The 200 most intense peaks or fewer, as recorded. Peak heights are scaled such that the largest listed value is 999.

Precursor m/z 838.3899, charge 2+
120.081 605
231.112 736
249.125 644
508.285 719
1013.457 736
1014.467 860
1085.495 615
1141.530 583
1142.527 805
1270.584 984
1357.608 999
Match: FTASGAGAGGFEDVFSR 90%
Modified residues: none
Precursor error: +0.9 ppm
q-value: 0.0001
Measured neutral mass: 1674.765 Da
Peak labels: {"120.08": "imm. F", "231.11": "b_2-H2O", "249.13": "b_2", "508.29": "y_4", "1013.46": "y_9", "1014.47": "y_9 iso1", "1141.53": "y_11", "1142.53": "y_11 iso1"}

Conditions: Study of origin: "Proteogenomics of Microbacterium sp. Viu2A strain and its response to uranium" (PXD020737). Organism(s): Microbacterium sp. Experimental condition: strain: Viu2A. Proteolysis was carried out with trypsin. These spectra were measured on Q Exactive HF.